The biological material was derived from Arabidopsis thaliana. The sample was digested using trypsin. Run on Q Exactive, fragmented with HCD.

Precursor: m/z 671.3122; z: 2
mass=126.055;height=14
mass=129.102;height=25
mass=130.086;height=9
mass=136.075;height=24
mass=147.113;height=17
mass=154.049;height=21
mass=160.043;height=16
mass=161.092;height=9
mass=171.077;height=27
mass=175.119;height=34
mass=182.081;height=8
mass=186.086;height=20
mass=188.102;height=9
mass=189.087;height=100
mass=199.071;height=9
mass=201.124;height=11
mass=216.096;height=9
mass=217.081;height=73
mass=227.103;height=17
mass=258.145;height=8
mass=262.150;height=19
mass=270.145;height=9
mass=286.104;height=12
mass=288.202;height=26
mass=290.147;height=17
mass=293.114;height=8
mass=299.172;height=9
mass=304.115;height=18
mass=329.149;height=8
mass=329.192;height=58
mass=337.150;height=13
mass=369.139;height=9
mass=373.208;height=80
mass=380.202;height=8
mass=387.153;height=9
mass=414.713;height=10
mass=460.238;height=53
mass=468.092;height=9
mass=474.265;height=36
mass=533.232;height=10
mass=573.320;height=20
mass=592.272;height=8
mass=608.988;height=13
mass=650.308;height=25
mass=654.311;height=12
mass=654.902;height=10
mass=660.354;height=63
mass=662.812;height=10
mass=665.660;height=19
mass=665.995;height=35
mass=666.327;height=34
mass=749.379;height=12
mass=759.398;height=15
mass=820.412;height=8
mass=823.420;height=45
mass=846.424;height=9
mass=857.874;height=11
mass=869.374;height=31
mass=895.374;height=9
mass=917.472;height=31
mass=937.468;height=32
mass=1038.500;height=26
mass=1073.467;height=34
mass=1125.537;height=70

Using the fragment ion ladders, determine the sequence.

The precursor at m/z 671.3122 with charge 2+ has a neutral mass of 1340.610 Da.

From a start of water plus a proton (19.018), the y ions read from the C-terminal end:
y1 147.113: +128.095 = K
y3 373.208: +226.095 = a gap that may be E + P (this step gives no order)
y4 460.238: +87.030 = S
y5 573.320: +113.082 = L/I
y6 660.354: +87.034 = S
y7 823.420: +163.066 = Y
y8 937.468: +114.048 = N
y9 1038.500: +101.032 = T
y10 1125.537: +87.037 = S
Going from the last y ion to the whole peptide (MH+): 216.08 = a gap that may be D + T, or E + S (this step gives no order)

For the b series, read from the N-terminus and start from a proton (1.007):
b2 217.081: +216.074 = a gap that may be D + T, or E + S (this step gives no order)
b3 304.115: +87.034 = S

So far the sequence reads <gap 216.074>STNYSLS<gap 226.095>K, with masses in place of the unread parts. Each L may be isoleucine.

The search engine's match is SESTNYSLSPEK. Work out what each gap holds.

216.074 Da is SE, whose residues add up to 216.075.
226.095 Da is PE, whose residues add up to 226.095.
Calculated mass 1340.610 Da; observed 1340.610 Da.

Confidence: 99%
Matched peaks: 189.09 -> a2+, 373.21 -> y3+, 217.08 -> b2+, 1125.54 -> y10+, 660.35 -> y6+, 460.24 -> y4+, 823.42 -> y7+, 937.47 -> y8+, 1038.50 -> y9+, 129.10 -> y1-H2O+, 136.08 -> immonium Y, 573.32 -> y5+, 304.12 -> b3+, 227.10 -> internal PE, 147.11 -> y1+, 286.10 -> b3-H2O+, 201.12 -> internal SL, 188.10 -> internal TN-CO, 199.07 -> b2-H2O+, 130.09 -> y1-NH3+, 387.15 -> b4-H2O+, 216.10 -> internal TN, 258.15 -> y2-H2O+